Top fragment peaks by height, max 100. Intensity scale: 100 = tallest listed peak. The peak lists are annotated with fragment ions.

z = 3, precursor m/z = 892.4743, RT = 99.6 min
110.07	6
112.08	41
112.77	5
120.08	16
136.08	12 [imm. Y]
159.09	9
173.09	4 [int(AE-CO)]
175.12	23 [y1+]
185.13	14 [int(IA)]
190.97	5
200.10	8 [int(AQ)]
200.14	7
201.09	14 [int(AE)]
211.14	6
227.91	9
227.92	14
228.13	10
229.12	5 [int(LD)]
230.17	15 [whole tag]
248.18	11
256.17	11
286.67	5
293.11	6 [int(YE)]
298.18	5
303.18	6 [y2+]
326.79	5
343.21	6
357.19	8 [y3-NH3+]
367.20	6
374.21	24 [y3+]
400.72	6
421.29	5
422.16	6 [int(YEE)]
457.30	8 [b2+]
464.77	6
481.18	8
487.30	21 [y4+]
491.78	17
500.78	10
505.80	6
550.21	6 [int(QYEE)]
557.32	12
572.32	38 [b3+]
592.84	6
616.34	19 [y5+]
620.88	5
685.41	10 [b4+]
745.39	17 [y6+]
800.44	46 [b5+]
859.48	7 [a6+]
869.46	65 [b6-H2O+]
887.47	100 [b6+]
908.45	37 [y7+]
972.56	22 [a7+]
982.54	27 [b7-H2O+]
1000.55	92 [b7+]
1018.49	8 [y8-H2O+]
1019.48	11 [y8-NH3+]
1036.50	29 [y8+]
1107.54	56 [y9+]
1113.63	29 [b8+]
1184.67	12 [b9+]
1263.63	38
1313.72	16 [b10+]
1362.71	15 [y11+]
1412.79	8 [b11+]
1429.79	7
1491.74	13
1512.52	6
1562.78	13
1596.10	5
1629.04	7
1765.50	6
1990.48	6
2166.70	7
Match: (tmt)-NLDLDSIIAEVRAQYEEIAQR (99%)
Modifications: a TMT 6/10/11-plex tag on the N-terminus
Chemical formula: C113[13C]4H192N31[15N]O39
Explained intensity: 70%
Cleavages seen: 19 of 20
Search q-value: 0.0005
Protein's organism: Homo sapiens
Order not shown by the fragments: N1-L2

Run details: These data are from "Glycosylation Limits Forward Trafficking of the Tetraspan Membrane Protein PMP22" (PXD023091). The analysed material came from Homo sapiens. Sample details: strain: HEK293; material: cell lysate; treatment: anti-myc co-immunoprecipitation (PMP22 bait); extract: anti-myc immunoprecipitate; method: TMT 6-plex, MudPIT LC-MS/MS. The peptides result from digestion with trypsin. Fragmentation used: HCD.